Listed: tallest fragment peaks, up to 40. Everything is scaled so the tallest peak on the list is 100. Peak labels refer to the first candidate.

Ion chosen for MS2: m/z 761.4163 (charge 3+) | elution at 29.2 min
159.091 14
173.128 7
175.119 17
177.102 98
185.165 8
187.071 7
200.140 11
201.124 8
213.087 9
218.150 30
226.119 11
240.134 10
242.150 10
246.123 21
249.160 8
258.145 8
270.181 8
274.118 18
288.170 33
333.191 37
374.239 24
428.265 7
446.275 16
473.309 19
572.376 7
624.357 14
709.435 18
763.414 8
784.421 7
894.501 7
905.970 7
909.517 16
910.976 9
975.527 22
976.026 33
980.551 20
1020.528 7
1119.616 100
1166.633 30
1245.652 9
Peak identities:
218.150 → y2 +AK
374.239 → y4 +GV
473.309 → y5 +V
572.376 → y6 +V
709.435 → y7 +H
909.517 → y9 +AE
980.551 → y10 +A
1166.633 → y11 +W
975.527 → y18^2
333.191 → b2 +(+57.02)-FK
446.275 → b3 +L
200.140 → y2-H2O
201.124 → y2-NH3
428.265 → b3-H2O
177.102 → a1
187.071 → EG internal
240.134 → EK-H2O internal
242.150 → LQ internal
258.145 → EK internal
159.091 → W immonium
976.026 → y18^2 iso1
Interpretation: (+57.02)-FKLQEGEKVWAAEHVVGVAK
Certainty: 55%
Not ruled out: FK(+57.02)LQEGEKVWAAEHVVGVAK, probability 20%
Measured neutral mass: 2281.227 Da

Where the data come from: The sample material stems from Roseburia intestinalis L1-82. Experimental condition: strain: L1-82; genome: PRJNA30005; medium: YCFA with 0.5% glucose; time: mid-exponential phase. Protease: trypsin. How were the spectra acquired? On Q Exactive, using HCD.